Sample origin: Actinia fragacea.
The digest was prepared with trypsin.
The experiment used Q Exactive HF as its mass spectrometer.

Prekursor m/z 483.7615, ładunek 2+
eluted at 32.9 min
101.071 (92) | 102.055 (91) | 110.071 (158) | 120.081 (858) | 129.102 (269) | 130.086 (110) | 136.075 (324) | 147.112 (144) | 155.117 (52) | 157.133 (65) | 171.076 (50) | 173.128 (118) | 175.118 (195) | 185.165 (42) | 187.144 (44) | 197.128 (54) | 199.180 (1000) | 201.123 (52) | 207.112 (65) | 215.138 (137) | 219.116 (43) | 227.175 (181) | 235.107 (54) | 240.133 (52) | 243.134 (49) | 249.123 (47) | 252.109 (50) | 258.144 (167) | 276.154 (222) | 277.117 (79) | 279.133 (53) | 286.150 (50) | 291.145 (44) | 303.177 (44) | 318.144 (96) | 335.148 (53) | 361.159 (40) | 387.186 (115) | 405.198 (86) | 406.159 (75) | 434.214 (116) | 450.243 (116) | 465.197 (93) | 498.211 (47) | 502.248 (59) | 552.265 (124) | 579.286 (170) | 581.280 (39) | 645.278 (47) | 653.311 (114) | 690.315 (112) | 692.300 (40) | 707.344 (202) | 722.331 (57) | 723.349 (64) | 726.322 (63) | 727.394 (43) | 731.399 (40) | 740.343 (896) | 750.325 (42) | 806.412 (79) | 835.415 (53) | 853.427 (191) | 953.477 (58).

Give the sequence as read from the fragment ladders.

Charge 2+ and m/z 483.7615 put the neutral mass of the precursor at 965.508 Da.

Reading the y ions from the C-terminus, with water plus a proton (19.018) as the start:
y1 147.112: +128.094 = K
y2 276.154: +129.042 = E
y3 405.198: +129.044 = E
y4 552.265: +147.067 = F
y5 653.311: +101.046 = T
y6 740.343: +87.032 = S
y7 853.427: +113.084 = L/I
Taking the last y ion from MH+ leaves 113.09 = L/I

The peptide LLSTFEEK is the match, with a theoretical mass of 965.507 Da. The mass differences alone cannot distinguish L from I.

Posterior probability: 0.99
Peak annotations:
- 102.055: imm(E)
- 120.081: imm(F)
- 129.102: y1-H2O
- 130.086: y1-NH3
- 147.112: y1
- 173.128: int. LS-CO
- 199.180: a2
- 201.123: int. LS
- 227.175: b2
- 249.123: int. TF
- 258.144: y2-H2O
- 276.154: y2
- 277.117: int. FE
- 387.186: y3-H2O
- 405.198: y3
- 406.159: int. FEE
- 465.197: int. STFE
- 552.265: y4
- 653.311: y5
- 722.331: y6-H2O
- 740.343: y6
- 835.415: y7-H2O
- 853.427: y7